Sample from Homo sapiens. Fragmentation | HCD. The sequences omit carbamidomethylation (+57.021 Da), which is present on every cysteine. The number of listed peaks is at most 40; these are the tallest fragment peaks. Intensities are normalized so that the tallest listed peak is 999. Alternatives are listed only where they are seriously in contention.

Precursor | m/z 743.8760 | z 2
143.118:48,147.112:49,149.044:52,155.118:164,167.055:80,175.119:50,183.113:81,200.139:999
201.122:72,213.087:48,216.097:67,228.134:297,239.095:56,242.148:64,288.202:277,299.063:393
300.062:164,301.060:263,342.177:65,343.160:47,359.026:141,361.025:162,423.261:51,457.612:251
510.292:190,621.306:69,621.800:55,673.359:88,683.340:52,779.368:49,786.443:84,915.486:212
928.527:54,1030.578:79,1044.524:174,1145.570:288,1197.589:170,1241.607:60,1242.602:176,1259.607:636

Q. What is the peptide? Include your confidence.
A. NINTEELYSYLK
Chance of being right: 0.99
Close rivals: nothing close

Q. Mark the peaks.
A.
147.11,y1
200.14,a2
216.10,NT internal
228.13,b2
342.18,b3
423.26,y3
510.29,y4
621.31,y10-H2O(2+)
621.80,y10-NH3(2+)
673.36,y5
786.44,y6
915.49,y7
1044.52,y8
1145.57,y9
1241.61,y10-H2O
1242.60,y10-NH3
1259.61,y10

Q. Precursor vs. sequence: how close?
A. The m/z calculates to 743.8748, so the error is +1.6 ppm.

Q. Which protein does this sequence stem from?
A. Actin-related protein 10 (ACTR10, Q9NZ32), residues 58 to 69.